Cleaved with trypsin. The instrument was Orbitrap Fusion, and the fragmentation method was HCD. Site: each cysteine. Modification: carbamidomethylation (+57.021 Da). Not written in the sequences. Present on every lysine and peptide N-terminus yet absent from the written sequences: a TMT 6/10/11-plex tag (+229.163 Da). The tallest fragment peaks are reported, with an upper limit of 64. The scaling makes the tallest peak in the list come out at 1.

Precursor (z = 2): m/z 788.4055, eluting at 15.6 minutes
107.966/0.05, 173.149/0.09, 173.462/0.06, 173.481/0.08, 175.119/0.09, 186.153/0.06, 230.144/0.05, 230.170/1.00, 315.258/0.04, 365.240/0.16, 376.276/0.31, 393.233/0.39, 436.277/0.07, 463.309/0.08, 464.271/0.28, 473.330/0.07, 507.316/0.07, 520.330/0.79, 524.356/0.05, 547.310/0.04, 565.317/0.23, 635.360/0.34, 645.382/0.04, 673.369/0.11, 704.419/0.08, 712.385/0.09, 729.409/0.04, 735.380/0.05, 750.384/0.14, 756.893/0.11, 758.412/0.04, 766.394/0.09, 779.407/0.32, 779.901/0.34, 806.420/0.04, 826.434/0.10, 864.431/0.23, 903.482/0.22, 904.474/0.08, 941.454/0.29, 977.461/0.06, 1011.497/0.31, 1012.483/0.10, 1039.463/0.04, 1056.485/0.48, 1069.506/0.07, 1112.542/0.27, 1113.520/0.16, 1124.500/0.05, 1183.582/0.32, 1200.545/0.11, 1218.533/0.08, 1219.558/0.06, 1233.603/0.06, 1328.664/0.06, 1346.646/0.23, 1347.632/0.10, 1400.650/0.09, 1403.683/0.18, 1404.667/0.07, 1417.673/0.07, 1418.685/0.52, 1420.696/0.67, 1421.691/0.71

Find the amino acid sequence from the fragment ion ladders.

The uncharged mass of the precursor at m/z 788.4055 (2+) is 1574.796 Da.

Start at 19.018 (water plus a proton) and follow the y series from the C-terminus:
y1 376.276: +357.258 = K(+229.16)
y2 463.309: +87.033 = S
y3 520.330: +57.021 = G
y4 635.360: +115.030 = D
y5 750.384: +115.024 = D
y6 864.431: +114.047 = N
y7 1011.497: +147.066 = F
y8 1112.542: +101.045 = T
y9 1183.582: +71.040 = A
From the last y ion to the intact peptide (MH+): 392.22 = Y with the terminal +229.16

b series, N-terminal residue first, counted from a proton (1.007):
b1 393.233: +392.226 = Y with the terminal +229.16
b2 464.271: +71.038 = A
b3 565.317: +101.046 = T
b4 712.385: +147.068 = F
b5 826.434: +114.049 = N
b6 941.454: +115.020 = D
b7 1056.485: +115.031 = D
b8 1113.520: +57.035 = G
b9 1200.545: +87.025 = S
The last b ion falls 357.25 short of MH+ minus water, which corresponds to K(+229.16)

The match is YATFNDDGSK (calculated mass 1574.798 Da).

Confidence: 99%
Peak labels: 376.276 is y1, 463.309 is y2, 520.330 is y3, 635.360 is y4, 750.384 is y5, 864.431 is y6, 1011.497 is y7, 1112.542 is y8, 1183.582 is y9, 393.233 is b1, 464.271 is b2, 565.317 is b3, 712.385 is b4, 826.434 is b5, 941.454 is b6, 1056.485 is b7, 1113.520 is b8, 1200.545 is b9, 547.310 is b3-H2O, 1039.463 is b7-NH3, 365.240 is a1, 436.277 is a2, 779.407 is prec-H2O++, 779.901 is prec-NH3++, 230.170 is cleaved tag